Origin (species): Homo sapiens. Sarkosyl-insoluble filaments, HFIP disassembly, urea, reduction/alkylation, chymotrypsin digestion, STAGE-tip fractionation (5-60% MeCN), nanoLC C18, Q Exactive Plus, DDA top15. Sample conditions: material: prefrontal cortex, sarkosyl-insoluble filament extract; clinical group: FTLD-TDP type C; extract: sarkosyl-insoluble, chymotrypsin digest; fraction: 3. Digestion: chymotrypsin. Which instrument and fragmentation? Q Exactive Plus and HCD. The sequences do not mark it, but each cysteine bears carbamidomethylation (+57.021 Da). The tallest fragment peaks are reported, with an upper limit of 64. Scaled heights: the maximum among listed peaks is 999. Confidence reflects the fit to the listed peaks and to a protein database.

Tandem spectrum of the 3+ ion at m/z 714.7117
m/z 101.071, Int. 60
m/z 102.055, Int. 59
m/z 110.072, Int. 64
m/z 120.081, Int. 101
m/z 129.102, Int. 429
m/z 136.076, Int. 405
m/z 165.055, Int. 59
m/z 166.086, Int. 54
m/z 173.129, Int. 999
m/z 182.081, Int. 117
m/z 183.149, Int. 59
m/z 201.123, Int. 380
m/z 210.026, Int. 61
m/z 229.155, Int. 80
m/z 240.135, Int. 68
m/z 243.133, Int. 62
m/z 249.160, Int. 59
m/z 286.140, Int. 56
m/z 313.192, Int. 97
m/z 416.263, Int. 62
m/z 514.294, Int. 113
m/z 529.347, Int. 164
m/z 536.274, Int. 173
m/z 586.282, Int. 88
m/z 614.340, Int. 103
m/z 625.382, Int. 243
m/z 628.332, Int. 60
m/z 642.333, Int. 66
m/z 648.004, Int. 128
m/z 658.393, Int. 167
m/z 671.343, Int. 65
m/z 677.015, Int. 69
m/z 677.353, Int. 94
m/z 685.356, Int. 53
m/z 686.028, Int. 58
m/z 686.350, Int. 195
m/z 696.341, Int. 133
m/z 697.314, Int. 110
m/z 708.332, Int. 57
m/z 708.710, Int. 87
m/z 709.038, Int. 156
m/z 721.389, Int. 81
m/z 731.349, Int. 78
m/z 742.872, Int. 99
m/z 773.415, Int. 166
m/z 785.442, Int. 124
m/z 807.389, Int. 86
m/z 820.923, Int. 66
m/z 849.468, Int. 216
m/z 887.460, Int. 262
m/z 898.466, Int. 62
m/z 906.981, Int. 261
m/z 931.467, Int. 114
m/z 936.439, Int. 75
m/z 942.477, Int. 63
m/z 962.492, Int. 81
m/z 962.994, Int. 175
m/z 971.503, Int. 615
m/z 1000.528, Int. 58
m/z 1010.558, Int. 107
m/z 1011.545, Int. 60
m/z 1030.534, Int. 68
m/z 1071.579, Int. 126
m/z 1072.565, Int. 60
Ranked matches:
1) SLEDQKRVDALNDEIRQL [confident]
Molecular formula: C89H152N28O33
Monoisotopic mass: 2141.1077 Da
Explained intensity: 57%
Backbone bonds with an ion: 11 of 17
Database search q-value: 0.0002
Protein match: Structural maintenance of chromosomes protein 3 (SMC3, Q9UQE7)
Location: 790-807
Taxon: Homo sapiens
Marked peaks: 101.071 -> imm. Q, 102.055 -> imm. E, 173.129 -> a2, 201.123 -> b2, 243.133 -> y2-NH3, 286.140 -> internal-VDA, 416.263 -> y3, 529.347 -> y4, 536.274 -> b9++, 628.332 -> b11++, 648.004 -> y16+++, 658.393 -> y5, 685.356 -> b12++, 708.710 -> precursor-H2O+++, 709.038 -> precursor-NH3+++, 721.389 -> y12++, 742.872 -> b13++, 773.415 -> y6, 785.442 -> y13++, 807.389 -> b14++, 849.468 -> y14++, 887.460 -> y7, 898.466 -> y15-NH3++, 906.981 -> y15++, 962.492 -> y16-H2O++, 962.994 -> y16-NH3++, 971.503 -> y16++, 1071.579 -> y9